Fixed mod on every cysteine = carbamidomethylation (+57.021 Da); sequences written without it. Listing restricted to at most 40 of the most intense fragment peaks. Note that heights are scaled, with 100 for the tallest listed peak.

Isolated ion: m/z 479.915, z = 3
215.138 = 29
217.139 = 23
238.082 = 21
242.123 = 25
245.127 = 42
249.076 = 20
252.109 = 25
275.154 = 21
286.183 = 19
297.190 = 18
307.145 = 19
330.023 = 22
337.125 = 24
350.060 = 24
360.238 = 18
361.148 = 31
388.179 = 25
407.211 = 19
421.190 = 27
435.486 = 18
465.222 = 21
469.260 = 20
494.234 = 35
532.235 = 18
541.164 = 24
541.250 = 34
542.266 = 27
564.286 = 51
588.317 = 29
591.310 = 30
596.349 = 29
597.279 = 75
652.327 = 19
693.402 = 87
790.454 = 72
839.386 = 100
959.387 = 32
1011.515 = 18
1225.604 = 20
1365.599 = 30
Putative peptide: LLQPFPSNPHCK
Confidence: very likely, 90%
Modifications: only the fixed ones | Chemical formula: C65H100N18O17S | Calculated monoisotopic mass: 1436.7235 Da | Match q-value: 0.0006 | Protein match: Small ribosomal subunit protein mS45 (MRPS35, P53292) | Residues: 133-144 | Order taken from the database: L1-Q3, P4-F5, P6-N8, P9-H10, C11-K12
Fragment matches: y(7) (839.386); y(10)-H2O^2 (597.279); y(4) (541.250); y(9)^2 (542.266); y(2) (307.145)

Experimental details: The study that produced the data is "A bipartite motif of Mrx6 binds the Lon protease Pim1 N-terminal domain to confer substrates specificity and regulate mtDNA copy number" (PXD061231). This one is from Saccharomyces cerevisiae. Sample conditions: material: mitochondria. Peptides were produced with trypsin as the protease. MS instrument: impact II. Peaks come from MaxQuant's processed lists, in which most multiply charged fragments are given as 1+.